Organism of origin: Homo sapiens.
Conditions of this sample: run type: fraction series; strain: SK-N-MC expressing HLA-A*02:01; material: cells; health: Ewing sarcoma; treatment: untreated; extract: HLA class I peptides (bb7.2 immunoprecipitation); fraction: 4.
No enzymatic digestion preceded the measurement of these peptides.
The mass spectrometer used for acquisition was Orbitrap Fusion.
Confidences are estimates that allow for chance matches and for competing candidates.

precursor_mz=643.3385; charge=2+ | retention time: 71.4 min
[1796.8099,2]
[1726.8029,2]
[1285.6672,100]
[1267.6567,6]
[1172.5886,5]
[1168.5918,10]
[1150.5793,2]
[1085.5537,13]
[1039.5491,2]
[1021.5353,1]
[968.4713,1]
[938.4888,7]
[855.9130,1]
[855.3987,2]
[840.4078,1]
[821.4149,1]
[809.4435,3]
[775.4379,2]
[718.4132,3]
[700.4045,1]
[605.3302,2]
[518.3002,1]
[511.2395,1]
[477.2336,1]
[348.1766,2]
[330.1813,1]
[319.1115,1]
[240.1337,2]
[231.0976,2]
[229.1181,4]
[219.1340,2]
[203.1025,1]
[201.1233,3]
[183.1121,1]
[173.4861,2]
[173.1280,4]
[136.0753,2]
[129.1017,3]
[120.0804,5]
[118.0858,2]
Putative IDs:
#1 LSFEKIGYTEV: 0.99
Modified residues: none; Theoretical neutral mass: 1284.6602 Da; Cleavages seen: 9 of 10
Peaks accounted for: 1285.6672 is parent | 1085.5537 is y9 | 1168.5918 is b10 | 938.4888 is b8 | 120.0804 is imm(F) | 1172.5886 is y10 | 229.1181 is y2-H2O | 173.1280 is a2 | 201.1233 is b2 | 809.4435 is y7 | 718.4132 is b6 | 118.0858 is y1 | 1150.5793 is b10-H2O | 136.0753 is imm(Y) | 1039.5491 is b9 | 605.3302 is b5 | 775.4379 is b7 | 348.1766 is y3 | 183.1121 is b2-H2O | 518.3002 is FEKI internal | 330.1813 is b3-H2O | 477.2336 is b4 | 511.2395 is y4 | 700.4045 is b6-H2O | 1021.5353 is b9-H2O